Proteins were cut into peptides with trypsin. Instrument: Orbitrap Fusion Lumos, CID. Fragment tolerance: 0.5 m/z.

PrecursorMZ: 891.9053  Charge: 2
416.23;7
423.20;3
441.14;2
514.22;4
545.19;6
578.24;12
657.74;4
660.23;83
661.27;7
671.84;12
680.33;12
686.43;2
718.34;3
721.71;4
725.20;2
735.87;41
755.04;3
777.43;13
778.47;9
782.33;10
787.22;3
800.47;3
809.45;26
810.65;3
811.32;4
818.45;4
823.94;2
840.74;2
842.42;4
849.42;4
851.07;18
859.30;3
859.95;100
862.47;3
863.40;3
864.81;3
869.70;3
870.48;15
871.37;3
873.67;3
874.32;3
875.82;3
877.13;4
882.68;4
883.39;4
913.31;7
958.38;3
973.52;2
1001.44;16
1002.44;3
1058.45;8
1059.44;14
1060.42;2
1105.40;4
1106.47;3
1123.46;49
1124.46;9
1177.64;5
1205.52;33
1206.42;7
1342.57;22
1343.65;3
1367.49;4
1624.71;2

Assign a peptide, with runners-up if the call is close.
[TMT6plex]-ADEDPIMGFHQM[Oxidation]F - 0.99

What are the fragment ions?
  441.14 y3
  578.24 y4
  725.20 y5
  782.33 y6
  913.31 y7
  1123.46 y9
  1367.49 y11
  416.23 b2
  545.19 b3
  660.23 b4
  870.48 b6
  1001.44 b7
  1058.45 b8
  1205.52 b9
  1342.57 b10
  671.84 b10 2+
  735.87 b11 2+
  809.45 b12 2+
  423.20 y3-H2O
  1105.40 y9-H2O
  842.42 a6
  973.52 a7
  661.27 b4 13C
  871.37 b6 13C
  1002.44 b7 13C
  1124.46 y9 13C
  1206.42 b9 13C
  1343.65 b10 13C

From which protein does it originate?
Nuclear transport factor 2 (Nutf2, P61971), residues 91 to 103 (other genes whose proteins hold it: 1).

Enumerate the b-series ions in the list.
b2, b3, b4, b6, b7, b8, b9, b10, b11 and b12.

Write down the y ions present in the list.
y3, y4, y5, y6, y7, y9 and y11.